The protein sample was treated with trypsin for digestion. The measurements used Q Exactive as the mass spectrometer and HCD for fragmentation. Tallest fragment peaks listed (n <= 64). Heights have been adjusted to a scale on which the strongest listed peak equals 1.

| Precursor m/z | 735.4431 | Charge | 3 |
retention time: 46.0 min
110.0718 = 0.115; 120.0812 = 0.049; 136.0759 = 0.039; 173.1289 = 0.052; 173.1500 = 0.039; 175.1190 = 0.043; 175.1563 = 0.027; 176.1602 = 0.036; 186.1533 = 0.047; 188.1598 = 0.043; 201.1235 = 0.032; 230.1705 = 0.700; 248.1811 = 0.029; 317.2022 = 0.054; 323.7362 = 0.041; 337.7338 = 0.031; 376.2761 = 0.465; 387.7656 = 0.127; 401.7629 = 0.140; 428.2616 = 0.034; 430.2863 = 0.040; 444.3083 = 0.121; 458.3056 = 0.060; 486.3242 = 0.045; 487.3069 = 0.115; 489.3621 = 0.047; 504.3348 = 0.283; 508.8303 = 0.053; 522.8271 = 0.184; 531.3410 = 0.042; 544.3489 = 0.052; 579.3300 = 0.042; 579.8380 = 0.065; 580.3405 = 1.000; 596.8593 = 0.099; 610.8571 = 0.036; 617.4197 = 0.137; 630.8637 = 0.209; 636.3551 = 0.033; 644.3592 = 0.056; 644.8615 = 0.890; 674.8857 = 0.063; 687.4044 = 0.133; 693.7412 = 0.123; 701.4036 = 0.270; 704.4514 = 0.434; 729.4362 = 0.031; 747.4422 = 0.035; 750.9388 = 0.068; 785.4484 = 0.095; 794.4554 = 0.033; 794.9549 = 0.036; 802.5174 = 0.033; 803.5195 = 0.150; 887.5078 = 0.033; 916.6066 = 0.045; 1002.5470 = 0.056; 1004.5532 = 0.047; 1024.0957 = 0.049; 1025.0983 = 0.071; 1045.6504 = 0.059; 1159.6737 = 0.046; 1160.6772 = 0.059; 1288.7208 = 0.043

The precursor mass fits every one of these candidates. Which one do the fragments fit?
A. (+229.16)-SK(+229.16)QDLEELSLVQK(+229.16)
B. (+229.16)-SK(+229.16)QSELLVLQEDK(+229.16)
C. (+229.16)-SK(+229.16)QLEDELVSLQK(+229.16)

C, that is, (+229.16)-SK(+229.16)QLEDELVSLQK(+229.16). Series b and y, matched ions: 14 for A, 5 for B and 21 for C.

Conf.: confident
Peaks accounted for: {"b6^2": 580.3405, "b7^2": 644.8615, "intact tag": 230.1705, "y1": 376.2761, "y4": 704.4514, "y2": 504.3348, "b8^2": 701.4036, "b5^2": 522.8271, "y5": 803.5195, "b3^2": 401.7629, "y3": 617.4197, "y2-NH3": 487.3069, "b10-H2O^2": 785.4484, "b9^2": 750.9388, "b4^2": 458.3056, "y8": 1160.6772, "y7": 1045.6504, "b1": 317.2022, "int SL-CO": 173.1289, "b6": 1159.6737, "y2-H2O": 486.3242, "y6": 916.6066, "b7": 1288.7208, "b10^2 13C": 794.9549, "b10^2": 794.4554, "b3": 802.5174, "b7-NH3^2": 636.3551, "int SL": 201.1235, "b2^2": 337.7338, "precursor-H2O^3": 729.4362}